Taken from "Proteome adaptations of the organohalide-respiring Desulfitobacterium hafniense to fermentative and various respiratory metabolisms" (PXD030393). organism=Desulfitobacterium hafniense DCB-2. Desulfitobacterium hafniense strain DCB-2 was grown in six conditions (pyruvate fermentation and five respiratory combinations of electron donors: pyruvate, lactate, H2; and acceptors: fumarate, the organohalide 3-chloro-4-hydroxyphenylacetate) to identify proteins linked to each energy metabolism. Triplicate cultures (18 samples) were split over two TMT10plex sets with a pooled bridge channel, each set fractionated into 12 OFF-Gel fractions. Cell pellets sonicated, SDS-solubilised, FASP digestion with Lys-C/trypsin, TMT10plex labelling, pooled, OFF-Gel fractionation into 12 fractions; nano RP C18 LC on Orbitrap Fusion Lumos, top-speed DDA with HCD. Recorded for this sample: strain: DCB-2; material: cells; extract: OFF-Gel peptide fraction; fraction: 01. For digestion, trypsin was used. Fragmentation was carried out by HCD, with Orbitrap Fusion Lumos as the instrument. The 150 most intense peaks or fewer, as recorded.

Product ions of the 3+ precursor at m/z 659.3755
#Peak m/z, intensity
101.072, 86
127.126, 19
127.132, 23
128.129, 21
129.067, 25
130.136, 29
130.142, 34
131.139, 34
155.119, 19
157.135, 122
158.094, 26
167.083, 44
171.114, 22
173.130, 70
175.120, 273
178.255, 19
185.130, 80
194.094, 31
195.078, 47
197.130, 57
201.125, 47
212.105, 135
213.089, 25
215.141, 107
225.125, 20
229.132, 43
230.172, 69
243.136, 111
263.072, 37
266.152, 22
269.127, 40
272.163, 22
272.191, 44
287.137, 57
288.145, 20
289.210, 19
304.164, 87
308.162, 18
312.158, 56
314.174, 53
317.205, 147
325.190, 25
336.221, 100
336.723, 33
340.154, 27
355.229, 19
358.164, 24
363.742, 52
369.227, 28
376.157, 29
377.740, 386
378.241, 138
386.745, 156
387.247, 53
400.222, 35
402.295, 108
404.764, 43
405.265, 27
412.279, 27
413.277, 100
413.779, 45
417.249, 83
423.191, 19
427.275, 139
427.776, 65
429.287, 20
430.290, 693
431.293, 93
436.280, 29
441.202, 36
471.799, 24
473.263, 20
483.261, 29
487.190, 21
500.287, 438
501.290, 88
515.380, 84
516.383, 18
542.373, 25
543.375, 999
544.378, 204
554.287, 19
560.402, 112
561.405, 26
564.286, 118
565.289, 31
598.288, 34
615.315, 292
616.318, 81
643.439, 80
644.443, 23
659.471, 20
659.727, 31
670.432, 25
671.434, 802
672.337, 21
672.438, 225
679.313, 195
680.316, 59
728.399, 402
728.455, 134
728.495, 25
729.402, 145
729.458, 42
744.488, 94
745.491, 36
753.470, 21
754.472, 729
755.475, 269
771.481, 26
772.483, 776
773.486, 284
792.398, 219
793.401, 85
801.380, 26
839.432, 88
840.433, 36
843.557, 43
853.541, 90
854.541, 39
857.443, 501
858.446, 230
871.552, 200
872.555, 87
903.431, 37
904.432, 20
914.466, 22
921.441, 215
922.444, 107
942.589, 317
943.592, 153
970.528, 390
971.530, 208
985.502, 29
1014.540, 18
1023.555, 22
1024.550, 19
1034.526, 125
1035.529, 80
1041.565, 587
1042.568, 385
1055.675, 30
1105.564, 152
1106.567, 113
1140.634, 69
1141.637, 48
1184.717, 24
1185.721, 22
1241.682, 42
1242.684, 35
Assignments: 543.38 [b3] | 671.43 [b4] | 772.48 [b5] | 754.47 [b5-H2O] | 430.29 [b2] | 1041.57 [y9-CH4SO] | 857.44 [y7-CH4SO] | 500.29 [y4-CH4SO] | 728.40 [y6-CH4SO] | 970.53 [y8-CH4SO] | 1042.57 [y9-CH4SO isotope] | 942.59 [b7] | 615.32 [y5-CH4SO] | 773.49 [b5 isotope] | 175.12 [y1] | 755.48 [b5-H2O isotope] | 858.45 [y7-CH4SO isotope] | 672.44 [b4 isotope] | 792.40 [y6] | 921.44 [y7] | 971.53 [y8-CH4SO isotope] | 544.38 [b3 isotope] | 871.55 [b6] | 679.31 [y5] | 943.59 [b7 isotope] | 1105.56 [y9] | 317.21 [b1] | 729.40 [y6-CH4SO isotope] | 1034.53 [y8] | 157.14 [int AL-CO] | 564.29 [y4] | 1106.57 [y9 isotope] | 243.14 [int LE] | 402.30 [a2] | 215.14 [int LE-CO] | 922.44 [y7 isotope] | 744.49 [a5] | 431.29 [b2 isotope] | 853.54 [b6-H2O] | 501.29 [y4-CH4SO isotope] | 304.16 [y2] | 872.56 [b6 isotope] | 101.07 [imm(Q)] | 793.40 [y6 isotope] | 515.38 [a3] | 417.25 [y3] | 616.32 [y5-CH4SO isotope] | 185.13 [int AL] | 643.44 [a4] | 1035.53 [y8 isotope] | 173.13 [int TV-CO] | 1140.63 [y10-CH4SO] | 230.17 [tag ion] | 680.32 [y5 isotope] | 287.14 [y2-NH3] | 314.17 [int ALE] | 1141.64 [y10-CH4SO isotope] | 201.13 [int TV] | 843.56 [a6] | 1241.68 [y11-CH4SO] | 854.54 [b6-H2O isotope] | 263.07 [int DM[Oxidation]] | 903.43 [y7-H2O] | 745.49 [a5 isotope] | 1242.68 [y11-CH4SO isotope] | 400.22 [y3-NH3] | 131.14 [reporter ion] | 130.14 [reporter ion] | 565.29 [y4 isotope] | 1055.68 [b8] | 376.16 [int IDM[Oxidation]] | 130.14 [reporter ion] | 340.15 [int EID-H2O] | 412.28 [b2-H2O] | 158.09 [y1-NH3] | 358.16 [int EID] | 1184.72 [b9] | 127.13 [reporter ion] | 644.44 [a4 isotope] | 171.11 [int VA] | 1185.72 [b9 isotope] | 272.16 [int TVA] | 128.13 [reporter ion] | 225.13 [int LE-H2O] | 904.43 [y7-H2O isotope] | 289.21 [a1] | 127.13 [reporter ion] | 516.38 [a3 isotope]
Matches: {"[TMT6plex]-SLLQTVALEIDM[Oxidation]IER": "near certain"}
Mods: a TMT 6/10/11-plex tag on the N-terminus and oxidation on M12
Theoretical neutral mass: 1975.0863 Da
Mass error: +9.3 ppm
Matched intensity: 82%
Bond coverage: 14 of 14
Protein's organism: Desulfitobacterium hafniense
Precursor neutral mass: 1975.105 Da